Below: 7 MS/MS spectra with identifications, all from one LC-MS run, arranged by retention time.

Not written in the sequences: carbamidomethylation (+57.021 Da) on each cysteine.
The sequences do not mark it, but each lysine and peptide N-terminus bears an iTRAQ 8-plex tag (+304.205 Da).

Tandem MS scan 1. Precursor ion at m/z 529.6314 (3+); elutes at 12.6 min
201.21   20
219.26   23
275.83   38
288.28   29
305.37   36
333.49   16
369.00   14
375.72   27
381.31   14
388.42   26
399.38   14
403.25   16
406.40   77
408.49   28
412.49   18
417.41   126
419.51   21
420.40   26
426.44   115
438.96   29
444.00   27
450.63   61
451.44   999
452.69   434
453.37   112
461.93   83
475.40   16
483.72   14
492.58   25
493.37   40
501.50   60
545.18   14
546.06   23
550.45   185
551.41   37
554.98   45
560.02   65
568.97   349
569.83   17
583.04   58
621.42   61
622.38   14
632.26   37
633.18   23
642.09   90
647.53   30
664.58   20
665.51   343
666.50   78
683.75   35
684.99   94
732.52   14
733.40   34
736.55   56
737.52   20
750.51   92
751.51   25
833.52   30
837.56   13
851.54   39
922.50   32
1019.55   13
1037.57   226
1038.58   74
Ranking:
#1 TSQETADVK 99%
Formula: C53[13C]14H115N17[15N]2O24 | Intensity explained: 66% | Residues the ladder does not order: none
Fragment ions: 275.83 = y2++ | 406.40 = b1 | 417.41 = b5-H2O++ | 419.51 = y5++ | 426.44 = b5++ | 451.44 = y1 | 461.93 = b6++ | 493.37 = b2 | 550.45 = y2 | 551.41 = y2 isotope | 568.97 = b8++ | 621.42 = b3 | 622.38 = b3 isotope | 647.53 = y3-H2O | 665.51 = y3 | 666.50 = y3 isotope | 736.55 = y4 | 737.52 = y4 isotope | 750.51 = b4 | 751.51 = b4 isotope | 833.52 = b5-H2O | 837.56 = y5 | 851.54 = b5 | 922.50 = b6 | 1037.57 = b7 | 1038.58 = b7 isotope

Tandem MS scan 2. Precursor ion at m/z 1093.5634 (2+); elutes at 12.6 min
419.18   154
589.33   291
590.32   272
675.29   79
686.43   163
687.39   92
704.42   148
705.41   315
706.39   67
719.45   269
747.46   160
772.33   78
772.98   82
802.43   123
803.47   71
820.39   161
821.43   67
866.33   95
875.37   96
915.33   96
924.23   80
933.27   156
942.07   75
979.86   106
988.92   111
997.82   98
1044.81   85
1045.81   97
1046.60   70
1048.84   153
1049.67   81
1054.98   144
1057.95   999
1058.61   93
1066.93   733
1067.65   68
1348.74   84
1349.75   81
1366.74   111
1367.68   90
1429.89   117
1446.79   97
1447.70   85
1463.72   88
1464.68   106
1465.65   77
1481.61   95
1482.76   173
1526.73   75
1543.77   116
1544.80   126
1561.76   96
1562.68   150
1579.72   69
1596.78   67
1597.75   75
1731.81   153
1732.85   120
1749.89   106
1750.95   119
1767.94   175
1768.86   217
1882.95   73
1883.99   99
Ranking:
#1 GLDDDRPPRRGLDDER 90%
Formula: C82[13C]7H148N31[15N]O32 | Intensity explained: 36% | Residues the ladder does not order: G1-D3, R6-R10, G11-D13, E15-R16
Fragment ions: 419.18 = y3 | 590.32 = b3 | 704.42 = y6 | 705.41 = b4 | 706.39 = b4 isotope | 802.43 = b5-H2O | 803.47 = b5-H2O isotope | 820.39 = b5 | 821.43 = b5 isotope | 942.07 = b14++ | 1348.74 = y11-H2O | 1349.75 = y11-H2O isotope | 1366.74 = y11 | 1367.68 = y11 isotope | 1463.72 = y12-H2O | 1464.68 = y12-NH3 | 1465.65 = y12-NH3 isotope | 1481.61 = y12 | 1482.76 = b10 | 1579.72 = y13-NH3 | 1596.78 = y13 | 1597.75 = y13 isotope | 1749.89 = b13-H2O | 1767.94 = b13 | 1768.86 = b13 isotope | 1882.95 = b14 | 1883.99 = b14 isotope

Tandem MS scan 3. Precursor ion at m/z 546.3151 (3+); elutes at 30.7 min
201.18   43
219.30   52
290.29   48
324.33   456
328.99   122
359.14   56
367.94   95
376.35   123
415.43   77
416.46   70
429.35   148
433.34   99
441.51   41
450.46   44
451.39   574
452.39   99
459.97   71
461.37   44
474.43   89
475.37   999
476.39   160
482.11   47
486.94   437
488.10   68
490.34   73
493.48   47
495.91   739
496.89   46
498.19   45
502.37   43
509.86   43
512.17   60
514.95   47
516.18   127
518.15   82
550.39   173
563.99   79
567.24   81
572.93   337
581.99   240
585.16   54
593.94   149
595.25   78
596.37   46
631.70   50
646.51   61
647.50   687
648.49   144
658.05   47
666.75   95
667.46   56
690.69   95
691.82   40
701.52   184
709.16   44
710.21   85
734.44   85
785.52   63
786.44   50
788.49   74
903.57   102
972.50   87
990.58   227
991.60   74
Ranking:
#1 AVPESDSPVK 99%
Formula: C58[13C]14H121N17[15N]2O23 | Intensity explained: 68% | Residues the ladder does not order: P3-E4
Fragment ions: 324.33 = y3++ | 367.94 = y4++ | 376.35 = b1 | 433.34 = y1-H2O | 451.39 = y1 | 475.37 = b2 | 476.39 = b2 isotope | 486.94 = b7-H2O++ | 495.91 = b7++ | 550.39 = y2 | 572.93 = y8-H2O++ | 581.99 = y8++ | 593.94 = b9++ | 647.50 = y3 | 648.49 = y3 isotope | 701.52 = b4 | 734.44 = y4 | 788.49 = b5 | 903.57 = b6 | 990.58 = b7 | 991.60 = b7 isotope

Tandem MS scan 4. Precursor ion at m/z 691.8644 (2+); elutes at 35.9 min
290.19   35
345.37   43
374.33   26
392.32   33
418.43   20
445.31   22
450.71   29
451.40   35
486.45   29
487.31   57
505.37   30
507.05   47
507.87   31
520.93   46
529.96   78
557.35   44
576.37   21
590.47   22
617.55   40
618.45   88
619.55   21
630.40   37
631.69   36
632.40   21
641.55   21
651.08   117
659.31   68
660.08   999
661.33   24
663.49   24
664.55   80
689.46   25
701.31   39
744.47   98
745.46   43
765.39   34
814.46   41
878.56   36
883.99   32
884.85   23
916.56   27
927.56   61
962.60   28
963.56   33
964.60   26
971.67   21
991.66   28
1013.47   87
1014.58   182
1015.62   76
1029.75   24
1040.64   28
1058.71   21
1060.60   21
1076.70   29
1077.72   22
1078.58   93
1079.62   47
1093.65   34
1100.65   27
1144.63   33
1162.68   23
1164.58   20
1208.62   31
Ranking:
#1 SLLAM[+15.9949]QEDR 90%
Formula: C50[13C]7H99N16[15N]O20S | Intensity explained: 13% | Residues the ladder does not order: M5-E7
Fragment ions: 290.19 = y2 | 392.32 = b1 | 487.31 = b2-H2O | 505.37 = b2 | 590.47 = a3 | 618.45 = b3 | 619.55 = b3 isotope | 689.46 = b4 | 765.39 = y6 | 1076.70 = b7-NH3 | 1077.72 = b7-NH3 isotope | 1093.65 = b7 | 1208.62 = b8

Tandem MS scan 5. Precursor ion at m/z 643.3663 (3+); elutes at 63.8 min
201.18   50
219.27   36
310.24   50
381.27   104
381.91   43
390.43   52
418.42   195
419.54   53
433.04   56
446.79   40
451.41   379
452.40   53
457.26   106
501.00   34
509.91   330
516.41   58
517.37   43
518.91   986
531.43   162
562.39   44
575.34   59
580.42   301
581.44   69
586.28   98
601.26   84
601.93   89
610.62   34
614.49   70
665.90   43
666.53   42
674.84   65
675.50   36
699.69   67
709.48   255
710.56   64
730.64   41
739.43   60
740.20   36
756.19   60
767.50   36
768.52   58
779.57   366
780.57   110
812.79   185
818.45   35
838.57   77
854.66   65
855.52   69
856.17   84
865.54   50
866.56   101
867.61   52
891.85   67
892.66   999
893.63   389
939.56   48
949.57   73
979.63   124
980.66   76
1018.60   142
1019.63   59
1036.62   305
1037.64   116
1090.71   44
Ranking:
#1 ILTM[+15.9949]IPTEEEK 99%
Formula: C71[13C]14H146N18[15N]2O27S | Intensity explained: 71% | Residues the ladder does not order: T3-M4
Fragment ions: 390.43 = a1 | 418.42 = b1 | 419.54 = b1 isotope | 451.41 = y1 | 452.40 = y1 isotope | 509.91 = y6-H2O++ | 518.91 = y6++ | 531.43 = b2 | 562.39 = y2-H2O | 575.34 = y7++ | 580.42 = y2 | 581.44 = y2 isotope | 610.62 = b8++ | 614.49 = b3-H2O | 709.48 = y3 | 710.56 = y3 isotope | 739.43 = b10++ | 756.19 = y10++ | 779.57 = b4 | 780.57 = b4 isotope | 838.57 = y4 | 892.66 = b5 | 893.63 = b5 isotope | 939.56 = y5 | 1018.60 = y6-H2O | 1036.62 = y6 | 1037.64 = y6 isotope | 1090.71 = b7

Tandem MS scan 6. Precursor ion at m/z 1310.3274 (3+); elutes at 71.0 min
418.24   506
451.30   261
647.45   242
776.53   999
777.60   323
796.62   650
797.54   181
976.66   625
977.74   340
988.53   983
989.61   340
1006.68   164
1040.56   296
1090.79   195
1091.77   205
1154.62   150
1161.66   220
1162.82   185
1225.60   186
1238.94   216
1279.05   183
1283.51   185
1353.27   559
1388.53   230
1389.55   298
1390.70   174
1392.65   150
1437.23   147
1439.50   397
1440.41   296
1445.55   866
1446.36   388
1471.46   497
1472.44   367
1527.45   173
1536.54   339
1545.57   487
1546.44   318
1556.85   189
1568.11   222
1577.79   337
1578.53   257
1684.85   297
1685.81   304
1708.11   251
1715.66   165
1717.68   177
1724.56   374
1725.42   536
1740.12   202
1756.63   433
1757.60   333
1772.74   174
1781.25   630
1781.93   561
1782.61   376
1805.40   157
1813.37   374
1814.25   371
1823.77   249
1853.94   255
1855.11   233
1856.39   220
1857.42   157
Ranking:
#1 IGTAEPDYGALYEGRNPGFYVEANPM[+15.9949]PTFK 90%
Formula: C165[13C]14H266N42[15N]2O53S | Intensity explained: 41% | Residues the ladder does not order: G2-A4, P6-D7, G9-L11, Y12-E13, G14-N16, P17-Y20, V21-E22, P25-M26, P27-F29
Fragment ions: 418.24 = b1 | 451.30 = y1 | 647.45 = b4 | 776.53 = b5 | 777.60 = b5 isotope | 796.62 = y4 | 797.54 = y4 isotope | 988.53 = b7 | 989.61 = b7 isotope | 1006.68 = b16++ | 1040.56 = y6 | 1154.62 = y7 | 1225.60 = y8 | 1238.94 = b20++ | 1388.53 = b23++ | 1389.55 = y22++ | 1392.65 = b11 | 1445.55 = b24++ | 1471.46 = y23++ | 1684.85 = b13 | 1685.81 = b13 isotope | 1740.12 = b29++ | 1756.63 = y29++

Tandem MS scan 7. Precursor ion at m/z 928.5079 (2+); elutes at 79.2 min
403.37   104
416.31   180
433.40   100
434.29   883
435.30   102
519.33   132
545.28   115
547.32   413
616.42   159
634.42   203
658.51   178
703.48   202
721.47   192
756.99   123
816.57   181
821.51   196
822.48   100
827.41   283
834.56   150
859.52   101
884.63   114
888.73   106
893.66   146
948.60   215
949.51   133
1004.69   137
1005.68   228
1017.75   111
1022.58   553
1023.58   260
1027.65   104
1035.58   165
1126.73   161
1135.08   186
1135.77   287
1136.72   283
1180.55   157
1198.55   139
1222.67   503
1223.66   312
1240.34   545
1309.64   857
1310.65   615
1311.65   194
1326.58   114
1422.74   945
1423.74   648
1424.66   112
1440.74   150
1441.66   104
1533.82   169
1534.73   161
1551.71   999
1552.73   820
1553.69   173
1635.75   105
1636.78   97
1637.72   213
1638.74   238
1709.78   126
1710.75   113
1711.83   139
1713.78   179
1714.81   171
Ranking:
#1 ELSSLNSYLEQLR 99%
Formula: C74[13C]7H134N21[15N]O27 | Intensity explained: 57% | Residues the ladder does not order: Q11-R13
Fragment ions: 416.31 = y3 | 434.29 = b1 | 435.30 = b1 isotope | 519.33 = a2 | 545.28 = y4 | 547.32 = b2 | 616.42 = b3-H2O | 634.42 = b3 | 658.51 = y5 | 703.48 = b4-H2O | 721.47 = b4 | 816.57 = b5-H2O | 821.51 = y6 | 822.48 = y6 isotope | 834.56 = b5 | 948.60 = b6 | 949.51 = b6 isotope | 1022.58 = y8 | 1023.58 = y8 isotope | 1035.58 = b7 | 1135.77 = y9 | 1198.55 = b8 | 1222.67 = y10 | 1223.66 = y10 isotope | 1309.64 = y11 | 1310.65 = y11 isotope | 1422.74 = y12 | 1423.74 = y12 isotope | 1440.74 = b10 | 1441.66 = b10 isotope

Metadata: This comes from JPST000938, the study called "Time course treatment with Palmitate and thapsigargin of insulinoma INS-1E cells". The material is from Rattus rattus. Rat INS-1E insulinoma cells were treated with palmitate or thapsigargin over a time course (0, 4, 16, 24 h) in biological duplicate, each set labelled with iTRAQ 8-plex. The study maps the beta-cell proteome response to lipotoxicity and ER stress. Recorded for this sample: material: INS-1E insulinoma cells; strain: INS-1E. Cleavage enzyme: trypsin. Instrument: LTQ Orbitrap Velos, CID. The fragment scans are low resolution (about ±0.5 m/z).